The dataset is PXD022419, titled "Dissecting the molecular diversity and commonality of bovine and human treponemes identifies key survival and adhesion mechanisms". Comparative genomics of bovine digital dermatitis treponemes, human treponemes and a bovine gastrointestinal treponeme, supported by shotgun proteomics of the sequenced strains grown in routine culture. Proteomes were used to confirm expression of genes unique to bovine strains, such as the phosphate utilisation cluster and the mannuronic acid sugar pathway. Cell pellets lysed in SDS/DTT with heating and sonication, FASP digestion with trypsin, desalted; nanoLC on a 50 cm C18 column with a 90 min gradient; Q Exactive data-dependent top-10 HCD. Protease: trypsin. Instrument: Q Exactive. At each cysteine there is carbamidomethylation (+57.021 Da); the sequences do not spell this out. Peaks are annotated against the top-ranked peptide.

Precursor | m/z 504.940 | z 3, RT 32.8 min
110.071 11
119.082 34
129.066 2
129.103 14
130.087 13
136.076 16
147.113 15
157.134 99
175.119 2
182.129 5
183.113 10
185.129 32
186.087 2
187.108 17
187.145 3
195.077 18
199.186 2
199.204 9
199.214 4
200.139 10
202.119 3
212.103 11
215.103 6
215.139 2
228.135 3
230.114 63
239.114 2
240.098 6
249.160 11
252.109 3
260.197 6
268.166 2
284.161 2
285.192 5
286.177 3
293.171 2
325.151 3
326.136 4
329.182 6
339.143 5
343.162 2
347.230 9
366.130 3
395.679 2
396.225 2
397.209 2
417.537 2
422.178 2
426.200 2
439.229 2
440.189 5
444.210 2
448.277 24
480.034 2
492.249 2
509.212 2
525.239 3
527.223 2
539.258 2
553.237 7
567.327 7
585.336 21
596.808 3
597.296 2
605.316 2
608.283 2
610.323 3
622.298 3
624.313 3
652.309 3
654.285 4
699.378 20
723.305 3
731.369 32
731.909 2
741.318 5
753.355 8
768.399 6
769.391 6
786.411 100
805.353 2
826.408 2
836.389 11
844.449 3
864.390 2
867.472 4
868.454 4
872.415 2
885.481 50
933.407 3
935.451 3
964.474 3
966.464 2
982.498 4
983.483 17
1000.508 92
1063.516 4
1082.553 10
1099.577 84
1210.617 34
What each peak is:
y(1) 147.113
y(2) 260.197
y(3) 347.230
y(4) 448.277
y(5) 585.336
y(5)^2 293.171
y(6) 699.378
y(7) 786.411
y(8) 885.481
y(9) 1000.508
y(10) 1099.577
b(2) 185.129
b(3) 286.177
y(1)-H2O 129.103
y(1)-NH3 130.087
y(5)-H2O 567.327
y(7)-H2O 768.399
y(7)-NH3 769.391
y(8)-H2O 867.472
y(8)-NH3 868.454
y(9)-H2O 982.498
y(9)-NH3 983.483
y(9)-NH3^2 492.249
y(10)-NH3 1082.553
y(11)-NH3 1210.617
y(11)-H2O^2 605.316
b(3)-H2O 268.166
b(4)-H2O 396.225
b(4)-NH3 397.209
b(6)-H2O 610.323
a(2) 157.134
internal VS 187.108
internal LT-CO 187.145
internal QV-CO 200.139
internal TQ-CO 202.119
internal TQ-H2O 212.103
internal VD 215.103
internal LT 215.139
internal QV 228.135
internal TQ 230.114
internal HT 239.114
internal NH 252.109
internal TQV 329.182
internal SNH 339.143
internal QVD 343.162
internal HTSL 439.229
internal SNHT 440.189
internal TQVD 444.210
imm. H 110.071
Possible identities:
* ALTQVDVSNHTSLK (confidence 99%)
Chemical formula: C64H109N19O23 | Bonds covered: 12 of 13 | Observed mass: 1511.798 Da